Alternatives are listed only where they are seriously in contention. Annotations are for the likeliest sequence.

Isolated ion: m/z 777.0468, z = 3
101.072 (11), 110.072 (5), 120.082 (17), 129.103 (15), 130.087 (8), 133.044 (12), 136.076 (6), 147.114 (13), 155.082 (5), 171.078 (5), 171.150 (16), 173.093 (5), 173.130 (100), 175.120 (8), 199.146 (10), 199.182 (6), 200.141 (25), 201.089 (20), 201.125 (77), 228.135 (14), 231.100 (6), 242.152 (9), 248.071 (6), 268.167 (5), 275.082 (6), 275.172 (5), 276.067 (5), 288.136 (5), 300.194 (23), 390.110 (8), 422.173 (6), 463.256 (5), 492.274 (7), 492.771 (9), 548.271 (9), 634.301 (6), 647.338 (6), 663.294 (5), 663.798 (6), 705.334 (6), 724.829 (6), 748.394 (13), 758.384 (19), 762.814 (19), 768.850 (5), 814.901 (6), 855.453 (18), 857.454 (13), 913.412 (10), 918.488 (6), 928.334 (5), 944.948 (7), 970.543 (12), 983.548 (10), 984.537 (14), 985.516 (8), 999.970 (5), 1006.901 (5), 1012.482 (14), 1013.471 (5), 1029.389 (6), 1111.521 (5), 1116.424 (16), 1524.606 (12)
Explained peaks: y1 +K at 147.114; y3 +AG at 275.172; y5 +TS at 463.256; y8 +SAH at 758.384; y9 +V at 857.454; y10 +L at 970.543; y16^2 at 814.901; b2 +EA at 201.089; y1-H2O at 129.103; y1-NH3 at 130.087; y15-H2O^2 at 748.394; y19-NH3^2 at 999.970; a2 at 173.093; immonium Q at 101.072; immonium H at 110.072; immonium C(cam) at 133.044
Suggested sequence: EAIQC(+57.02)VDNN(+0.98)QSVLVSAHTSAGK (0.35); EAIQC(+57.02)VDN(+0.98)NQSVLVSAHTSAGK (0.25); EAIQC(+57.02)VDNNQ(+0.98)SVLVSAHTSAGK (0.25)
Taxon: Homo sapiens

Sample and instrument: The specimen is from Homo sapiens. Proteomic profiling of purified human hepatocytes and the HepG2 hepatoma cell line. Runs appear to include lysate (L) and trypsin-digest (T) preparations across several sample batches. Sample conditions: method: Q Exactive, LC-MS/MS. Enzymatic digestion was performed using trypsin. Peptide fragmentation: HCD.